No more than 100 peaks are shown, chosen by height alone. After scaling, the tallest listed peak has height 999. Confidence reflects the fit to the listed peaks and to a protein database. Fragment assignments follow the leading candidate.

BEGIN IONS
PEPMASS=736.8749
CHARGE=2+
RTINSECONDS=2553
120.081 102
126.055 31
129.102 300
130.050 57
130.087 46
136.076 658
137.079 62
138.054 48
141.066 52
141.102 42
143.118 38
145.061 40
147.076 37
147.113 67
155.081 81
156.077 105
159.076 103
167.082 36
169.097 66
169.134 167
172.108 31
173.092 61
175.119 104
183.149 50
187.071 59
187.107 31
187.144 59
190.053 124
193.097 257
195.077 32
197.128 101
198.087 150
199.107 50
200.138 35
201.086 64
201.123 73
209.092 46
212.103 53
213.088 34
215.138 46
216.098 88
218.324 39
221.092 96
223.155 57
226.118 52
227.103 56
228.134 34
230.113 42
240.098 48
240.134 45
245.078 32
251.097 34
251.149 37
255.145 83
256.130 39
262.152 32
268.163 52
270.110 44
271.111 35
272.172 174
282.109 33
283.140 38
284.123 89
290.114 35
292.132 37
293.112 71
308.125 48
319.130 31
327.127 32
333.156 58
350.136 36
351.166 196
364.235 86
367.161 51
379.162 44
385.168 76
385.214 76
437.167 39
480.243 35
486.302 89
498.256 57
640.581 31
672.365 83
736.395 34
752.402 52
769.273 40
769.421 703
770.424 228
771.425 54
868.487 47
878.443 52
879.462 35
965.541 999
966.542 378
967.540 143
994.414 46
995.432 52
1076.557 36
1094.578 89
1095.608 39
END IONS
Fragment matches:
m/z 175.119: y1 +R
m/z 272.172: y2 +P
m/z 486.302: y4 +TI
m/z 672.365: y6 +GE
m/z 769.421: y7 +P
m/z 385.214: y7^2
m/z 868.487: y8 +V
m/z 965.541: y9 +P
m/z 1094.578: y10 +E
m/z 159.076: b2 +AS
m/z 216.098: b3 +G
m/z 379.162: b4 +Y
m/z 255.145: y2-17
m/z 141.066: b2-18
m/z 198.087: b3-18
m/z 351.166: a4
m/z 145.061: int SG
m/z 155.081: int PG
m/z 169.134: int PV-28
m/z 187.071: int GE
m/z 187.144: int TI-28
m/z 193.097: int GY-28
m/z 197.128: int PV
m/z 199.107: int EP-28
m/z 209.092: int EP-18
m/z 215.138: int TI
m/z 221.092: int GY
m/z 227.103: int EP
m/z 284.123: int PGE
m/z 290.114: int SGY-18
m/z 293.112: int YE
m/z 308.125: int SGY
m/z 350.136: int GYE
m/z 385.168: int PGET
m/z 437.167: int SGYE
m/z 480.243: int PVPGE
m/z 498.256: int PGETI
m/z 136.076: imm(Y)
m/z 137.079: imm(Y) 13C
m/z 770.424: y7 13C
m/z 771.425: y7 13C2
m/z 966.542: y9 13C
m/z 967.540: y9 13C2
Rank 1: ASGYEPVPGETIPR (high, 99%)
Mods: none; Calculated mass: 1471.7307 Da; Precursor mass error: +3.1 ppm; Bond coverage: 10 of 13; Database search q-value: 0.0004; Measured neutral mass: 1471.735 Da

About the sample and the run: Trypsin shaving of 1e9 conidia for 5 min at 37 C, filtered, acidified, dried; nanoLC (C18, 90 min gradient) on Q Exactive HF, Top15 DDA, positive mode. Experimental condition: material: conidial surface peptides (trypsin shaving); medium: potato dextrose agar. The peptides come from proteins digested with trypsin. The instrument was Q Exactive HF.